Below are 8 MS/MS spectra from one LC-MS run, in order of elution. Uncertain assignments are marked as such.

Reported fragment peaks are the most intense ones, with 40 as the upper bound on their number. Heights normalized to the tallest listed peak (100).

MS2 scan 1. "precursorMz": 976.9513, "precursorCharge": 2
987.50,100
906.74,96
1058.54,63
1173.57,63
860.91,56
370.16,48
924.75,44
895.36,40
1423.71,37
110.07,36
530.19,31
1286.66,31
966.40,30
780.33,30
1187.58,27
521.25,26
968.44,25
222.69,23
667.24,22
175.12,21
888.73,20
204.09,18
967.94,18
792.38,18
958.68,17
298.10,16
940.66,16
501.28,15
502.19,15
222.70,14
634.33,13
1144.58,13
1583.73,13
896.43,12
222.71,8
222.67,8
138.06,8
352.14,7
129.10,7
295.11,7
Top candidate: TMHC[Carbamidomethyl]HLDAPANAISVC[Carbamidomethyl]R (prob. 99%)
Modifications: carbamidomethylation on C4 and carbamidomethylation on C16 | Mass error: +3.3 ppm
Annotated peaks: H immonium = 110.07; y1 = 175.12; internal-HC[Carbamidomethyl] = 298.10; b3-H2O = 352.14; b3 = 370.16; a4 = 502.19; y4 = 521.25; b4 = 530.19; y5 = 634.33; b5 = 667.24; b6 = 780.33; y14(2+) = 792.38; y15(2+) = 860.91; b7 = 895.36; b8 = 966.40; parent-H2O(2+) = 967.94; parent-NH3(2+) = 968.44; y9 = 987.50; y10 = 1058.54; y11 = 1173.57; y12 = 1286.66; y13 = 1423.71

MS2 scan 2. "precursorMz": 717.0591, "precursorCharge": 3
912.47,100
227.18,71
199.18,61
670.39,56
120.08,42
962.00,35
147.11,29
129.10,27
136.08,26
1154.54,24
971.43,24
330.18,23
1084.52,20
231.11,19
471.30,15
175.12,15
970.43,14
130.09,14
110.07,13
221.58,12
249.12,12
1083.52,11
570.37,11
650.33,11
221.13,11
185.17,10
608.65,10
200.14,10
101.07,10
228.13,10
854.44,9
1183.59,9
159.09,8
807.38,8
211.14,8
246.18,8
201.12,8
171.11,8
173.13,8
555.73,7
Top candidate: IIVPLNNREN[Deamidated]ISDPTSPLR (prob. 30%); else IIVPLNN[Deamidated]RENISDPTSPLR (prob. 20%); else IIVPLN[Deamidated]NRENISDPTSPLR (prob. 10%)
Annotated peaks, assuming the first: internal-IS-CO = 173.13; y1 = 175.12; a2 = 199.18; internal-IS = 201.12; internal-PL = 211.14; b2 = 227.18; y4-NH3(2+) = 228.13; y16(3+) = 608.65; y6 = 670.39; y8-H2O = 854.44; y16(2+) = 912.47; y17(2+) = 962.00

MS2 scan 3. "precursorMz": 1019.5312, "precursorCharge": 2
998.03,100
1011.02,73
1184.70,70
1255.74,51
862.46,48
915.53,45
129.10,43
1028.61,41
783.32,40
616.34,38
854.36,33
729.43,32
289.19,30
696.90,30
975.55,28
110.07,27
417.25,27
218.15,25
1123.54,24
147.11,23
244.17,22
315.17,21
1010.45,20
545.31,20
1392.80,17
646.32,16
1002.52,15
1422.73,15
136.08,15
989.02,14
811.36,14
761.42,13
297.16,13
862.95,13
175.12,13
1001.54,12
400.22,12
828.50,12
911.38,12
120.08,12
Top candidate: [Carbamyl]-GTLSDEHAGVISVLAQQAAK (prob. 99%)
Modifications: carbamylation on the N-terminus | Mass error: -0.6 ppm
Annotated peaks: H immonium = 110.07; y1-H2O = 129.10; y1 = 147.11; y2 = 218.15; y3 = 289.19; b3-H2O = 297.16; b3 = 315.17; y4-NH3 = 400.22; y4 = 417.25; y5 = 545.31; y6 = 616.34; b13-H2O(2+) = 646.32; y14(2+) = 696.90; y7 = 729.43; y15(2+) = 761.42; b7 = 783.32; y8 = 828.50; b8 = 854.36; b9 = 911.38; y9 = 915.53; b10 = 1010.45; parent-NH3(2+) = 1011.02; y10 = 1028.61; b11 = 1123.54; y12 = 1184.70; y13 = 1255.74; y14 = 1392.80; b14 = 1422.73

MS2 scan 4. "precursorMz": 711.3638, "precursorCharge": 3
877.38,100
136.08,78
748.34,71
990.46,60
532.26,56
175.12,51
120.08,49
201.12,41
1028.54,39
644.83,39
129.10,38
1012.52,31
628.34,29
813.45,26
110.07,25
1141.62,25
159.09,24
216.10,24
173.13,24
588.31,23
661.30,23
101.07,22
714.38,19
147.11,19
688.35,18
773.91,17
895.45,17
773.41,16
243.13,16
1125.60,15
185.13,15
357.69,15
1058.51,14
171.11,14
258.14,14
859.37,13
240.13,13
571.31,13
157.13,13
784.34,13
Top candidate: KELQNTVSQLLESEGWNR as its M+1 isotope (prob. 90%)
Modifications: none
Annotated peaks: Q immonium = 101.07; W immonium = 159.09; internal-TV-CO = 173.13; y1 = 175.12; internal-TV = 201.12; internal-NT = 216.10; b2-H2O = 240.13; internal-EL = 243.13; b2 = 258.14; b6(2+) = 357.69; y4 = 532.26; b10(2+) = 571.31; y5 = 661.30; b6 = 714.38; y6 = 748.34; b7 = 813.45; y7-H2O = 859.37; y7 = 877.38; y8 = 990.46; b9 = 1028.54; b10 = 1141.62

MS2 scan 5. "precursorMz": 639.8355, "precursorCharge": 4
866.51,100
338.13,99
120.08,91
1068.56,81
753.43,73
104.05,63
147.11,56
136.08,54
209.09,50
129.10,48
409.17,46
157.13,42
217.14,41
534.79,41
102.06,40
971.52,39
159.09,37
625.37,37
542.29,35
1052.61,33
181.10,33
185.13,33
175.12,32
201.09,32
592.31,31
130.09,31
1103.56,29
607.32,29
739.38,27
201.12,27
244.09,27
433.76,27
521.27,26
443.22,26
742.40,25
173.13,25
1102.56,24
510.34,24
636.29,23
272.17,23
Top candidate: QPEAIAFC[Carbamidomethyl]KDEITSVLQDHLIK as its M+1 isotope (prob. 90%)
Modifications: carbamidomethylation on C8
Annotated peaks: E immonium = 102.06; F immonium = 120.08; y1-H2O = 129.10; y1-NH3 = 130.09; y1 = 147.11; internal-AI-CO = 157.13; internal-AI = 185.13; internal-EA = 201.09; b2-NH3 = 209.09; internal-QD = 244.09; b3-NH3 = 338.13; b4-NH3 = 409.17; y7(2+) = 433.76; y4 = 510.34; b5-H2O = 521.27; b6-H2O = 592.31; y5 = 625.37; b11-H2O(2+) = 636.29; b7-H2O = 739.38; y6 = 753.43; y7 = 866.51; y9 = 1052.61

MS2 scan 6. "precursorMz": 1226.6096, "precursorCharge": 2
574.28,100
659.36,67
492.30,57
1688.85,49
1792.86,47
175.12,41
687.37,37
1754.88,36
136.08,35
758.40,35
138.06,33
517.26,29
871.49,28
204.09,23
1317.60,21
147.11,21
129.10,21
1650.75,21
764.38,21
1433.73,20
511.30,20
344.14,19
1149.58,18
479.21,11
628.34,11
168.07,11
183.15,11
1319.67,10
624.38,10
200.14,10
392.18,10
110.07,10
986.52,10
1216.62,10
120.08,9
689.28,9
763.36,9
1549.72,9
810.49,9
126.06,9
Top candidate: YLDSLGNPSANGLYDLALGPADSK as its M+1 isotope (prob. 90%)
Modifications: none
Annotated peaks: y1-H2O = 129.10; Y immonium = 136.08; y1 = 147.11; b3 = 392.18; b4 = 479.21; y5 = 517.26; y6 = 574.28; y7 = 687.37; y8 = 758.40; b7 = 763.36; y9 = 871.49; y10 = 986.52; y11 = 1149.58; y14 = 1433.73; y17 = 1688.85

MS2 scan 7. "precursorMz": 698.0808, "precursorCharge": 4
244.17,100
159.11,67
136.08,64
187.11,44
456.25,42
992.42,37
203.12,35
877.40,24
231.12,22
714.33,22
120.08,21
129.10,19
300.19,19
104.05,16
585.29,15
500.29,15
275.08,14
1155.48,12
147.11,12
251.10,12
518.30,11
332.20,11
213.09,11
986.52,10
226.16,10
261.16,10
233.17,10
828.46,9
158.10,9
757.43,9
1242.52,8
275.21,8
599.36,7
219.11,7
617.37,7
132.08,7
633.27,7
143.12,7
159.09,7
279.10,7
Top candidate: SVLFAVASALVNC[Carbamidomethyl]TNSYDYEEPDPK (prob. 99%)
Modifications: carbamidomethylation on C13 | Mass error: +1.4 ppm
Annotated peaks: F immonium = 120.08; y1-H2O = 129.10; Y immonium = 136.08; y1 = 147.11; a2 = 159.11; b2 = 187.11; internal-PD = 213.09; internal-FA = 219.11; y2-H2O = 226.16; internal-LF-CO = 233.17; y2 = 244.17; internal-SY = 251.10; internal-LF = 261.16; internal-NC[Carbamidomethyl] = 275.08; internal-YD = 279.10; b3 = 300.19; internal-LFA = 332.20; y4 = 456.25; b5-H2O = 500.29; b5 = 518.30; y5 = 585.29; b6-H2O = 599.36; b6 = 617.37; y6 = 714.33; b8-H2O = 757.43; b9-H2O = 828.46; y7 = 877.40; y8 = 992.42; y9 = 1155.48; y10 = 1242.52

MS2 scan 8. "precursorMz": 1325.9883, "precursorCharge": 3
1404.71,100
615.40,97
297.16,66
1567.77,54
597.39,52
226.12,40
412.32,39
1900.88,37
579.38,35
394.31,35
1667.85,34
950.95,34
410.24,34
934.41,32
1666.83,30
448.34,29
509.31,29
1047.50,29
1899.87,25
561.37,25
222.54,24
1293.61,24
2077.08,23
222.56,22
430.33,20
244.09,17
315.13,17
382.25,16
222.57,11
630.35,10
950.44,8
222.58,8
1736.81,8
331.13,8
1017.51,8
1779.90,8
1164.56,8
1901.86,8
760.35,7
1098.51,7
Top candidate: DQAVAVQHSVEEITDNYPQAIVYPFIISSESYSFK as its M+1 isotope (prob. 90%)
Modifications: none
Annotated peaks: b2 = 244.09; internal-PQA = 297.16; b3 = 315.13; internal-TDN = 331.13; internal-PQAI = 410.24; internal-PQAIV = 509.31; y6 = 760.35; y8 = 934.41; b17(2+) = 950.44; b17(2+) 13C = 950.95; b10-H2O = 1017.51; y9 = 1047.50; b20(2+) = 1098.51; b11 = 1164.56; b12 = 1293.61; y12 = 1404.71; y13 = 1567.77; y14 = 1666.83; y14 13C = 1667.85; b16 = 1736.81; b17 = 1899.87; b17 13C = 1900.88

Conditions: organism=Homo sapiens. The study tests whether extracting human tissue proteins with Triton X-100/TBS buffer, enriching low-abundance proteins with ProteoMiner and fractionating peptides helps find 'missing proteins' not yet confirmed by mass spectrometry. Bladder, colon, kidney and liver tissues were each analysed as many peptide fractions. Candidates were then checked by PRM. The sample: material: kidney tissue; method: LC-MS/MS, Q Exactive HF. Enzymatic digestion was performed using trypsin. Fragmentation was done with HCD.